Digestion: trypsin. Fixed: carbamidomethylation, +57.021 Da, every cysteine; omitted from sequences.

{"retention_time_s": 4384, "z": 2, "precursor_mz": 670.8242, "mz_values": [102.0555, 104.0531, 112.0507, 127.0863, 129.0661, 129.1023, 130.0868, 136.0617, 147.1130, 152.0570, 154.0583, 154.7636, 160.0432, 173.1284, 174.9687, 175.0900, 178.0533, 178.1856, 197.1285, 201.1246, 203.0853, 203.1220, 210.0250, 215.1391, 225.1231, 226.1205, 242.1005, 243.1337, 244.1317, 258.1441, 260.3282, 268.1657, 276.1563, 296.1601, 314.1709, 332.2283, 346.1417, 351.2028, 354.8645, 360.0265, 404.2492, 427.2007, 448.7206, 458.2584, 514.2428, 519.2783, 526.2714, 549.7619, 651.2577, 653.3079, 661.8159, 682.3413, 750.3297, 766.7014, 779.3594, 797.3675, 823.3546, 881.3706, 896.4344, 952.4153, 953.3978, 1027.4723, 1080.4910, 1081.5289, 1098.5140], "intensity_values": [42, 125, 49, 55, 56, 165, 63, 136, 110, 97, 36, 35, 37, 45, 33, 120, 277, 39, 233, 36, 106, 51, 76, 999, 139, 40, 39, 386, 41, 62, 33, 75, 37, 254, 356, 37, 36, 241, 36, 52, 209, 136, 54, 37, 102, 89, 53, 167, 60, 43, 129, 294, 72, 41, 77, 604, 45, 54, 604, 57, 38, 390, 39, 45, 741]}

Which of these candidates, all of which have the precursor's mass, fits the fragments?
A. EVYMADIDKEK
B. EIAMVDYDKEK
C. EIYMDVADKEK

B (EIAMVDYDKEK). Matched b and y ion counts: 4 for A, 14 for B and 7 for C.

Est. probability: 99%
What each peak is: 102.06 is a1, 104.05 is imm(M), 129.10 is y1-H2O, 130.09 is y1-NH3, 147.11 is y1, 175.09 is int(AM-CO), 203.09 is int(AM), 215.14 is a2, 225.12 is b2-H2O, 243.13 is b2, 244.13 is int(DK), 258.14 is y2-H2O, 276.16 is y2, 296.16 is b3-H2O, 314.17 is b3, 346.14 is int(MVD), 404.25 is y3, 427.20 is b4-H2O, 448.72 is y7²⁺, 514.24 is y8²⁺, 519.28 is y4, 526.27 is b5-H2O, 549.76 is y9²⁺, 661.82 is prec-H2O²⁺, 682.34 is y5, 779.36 is y6-H2O, 797.37 is y6, 896.43 is y7, 1027.47 is y8, 1080.49 is y9-H2O, 1098.51 is y9